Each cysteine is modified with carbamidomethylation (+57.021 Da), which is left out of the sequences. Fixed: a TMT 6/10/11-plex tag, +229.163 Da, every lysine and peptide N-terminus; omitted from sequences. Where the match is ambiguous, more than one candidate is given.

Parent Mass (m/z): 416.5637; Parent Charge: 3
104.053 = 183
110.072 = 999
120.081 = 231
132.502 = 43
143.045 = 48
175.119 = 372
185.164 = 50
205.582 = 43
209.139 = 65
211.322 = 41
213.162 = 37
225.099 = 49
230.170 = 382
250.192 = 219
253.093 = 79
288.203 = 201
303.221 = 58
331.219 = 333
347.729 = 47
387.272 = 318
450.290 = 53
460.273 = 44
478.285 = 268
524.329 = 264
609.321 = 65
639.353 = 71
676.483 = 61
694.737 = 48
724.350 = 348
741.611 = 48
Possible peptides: {"TFMDHVLR": "confident"}
Modified residues: only the fixed ones
Molecular formula: C53[13C]4H91N14[15N]O14S
Explained intensity: 85%
Bond coverage: 7 of 7
Taxon: Homo sapiens
Termini: one end was not made by the enzyme
Order taken from the database: none
Assignments: {"175.119": "y1", "288.203": "y2", "387.272": "y3", "524.329": "y4", "639.353": "y5", "331.219": "b1", "478.285": "b2", "609.321": "b3", "724.350": "b4", "460.273": "b2-H2O", "303.221": "a1", "450.290": "a2", "225.099": "internal DH-CO", "253.093": "internal DH", "104.053": "imm(M)", "110.072": "imm(H)", "120.081": "imm(F)", "230.170": "whole tag"}

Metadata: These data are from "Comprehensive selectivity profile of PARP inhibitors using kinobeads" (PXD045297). The sample was taken from Homo sapiens. Experimental condition: material: lysate mix of HEK293, K-562, HepG2 cells and placenta; method: kinobeads pull-down, TMT labelled. The digesting enzyme was trypsin.